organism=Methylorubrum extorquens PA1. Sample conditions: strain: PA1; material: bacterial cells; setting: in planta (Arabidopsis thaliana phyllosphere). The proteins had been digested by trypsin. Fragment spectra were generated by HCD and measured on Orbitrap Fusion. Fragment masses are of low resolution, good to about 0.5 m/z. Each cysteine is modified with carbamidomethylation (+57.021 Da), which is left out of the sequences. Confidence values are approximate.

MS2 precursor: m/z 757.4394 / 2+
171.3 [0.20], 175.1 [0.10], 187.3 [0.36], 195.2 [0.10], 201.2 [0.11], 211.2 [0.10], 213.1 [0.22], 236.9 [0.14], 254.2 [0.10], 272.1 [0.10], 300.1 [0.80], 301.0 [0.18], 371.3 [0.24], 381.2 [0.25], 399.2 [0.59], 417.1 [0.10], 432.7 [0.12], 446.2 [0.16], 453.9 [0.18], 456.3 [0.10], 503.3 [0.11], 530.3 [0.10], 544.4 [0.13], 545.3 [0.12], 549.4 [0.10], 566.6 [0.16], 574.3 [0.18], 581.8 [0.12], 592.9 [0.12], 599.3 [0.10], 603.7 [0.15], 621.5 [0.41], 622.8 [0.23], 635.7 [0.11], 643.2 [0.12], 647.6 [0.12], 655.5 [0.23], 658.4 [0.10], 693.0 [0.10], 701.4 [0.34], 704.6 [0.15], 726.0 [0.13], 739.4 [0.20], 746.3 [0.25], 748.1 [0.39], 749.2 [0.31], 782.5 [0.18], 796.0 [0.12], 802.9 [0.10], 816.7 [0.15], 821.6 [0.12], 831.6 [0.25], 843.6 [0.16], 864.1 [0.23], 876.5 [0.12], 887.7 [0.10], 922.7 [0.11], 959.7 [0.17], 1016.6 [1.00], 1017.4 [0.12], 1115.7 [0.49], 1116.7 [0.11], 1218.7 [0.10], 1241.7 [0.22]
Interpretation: SVLVVGGASGLGAATVR (prob. 99%)
Modifications: none; Elemental formula: C65H116N20O21; Calculated monoisotopic mass: 1512.8624 Da; Mass error: +1.2 ppm; Bond coverage: 9 of 16; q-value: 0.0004; Neutral mass: 1512.864 Da
Assignments:
mz,ion
175.1,y1
187.3,b2
300.1,b3
371.3,a4
381.2,b4-H2O
399.2,b4
446.2,y4
574.3,y6
748.1,precursor-H2O^2+
831.6,y9
922.7,b11-H2O
959.7,y11
1016.6,y12
1017.4,y12 iso1
1115.7,y13
1116.7,y13 iso1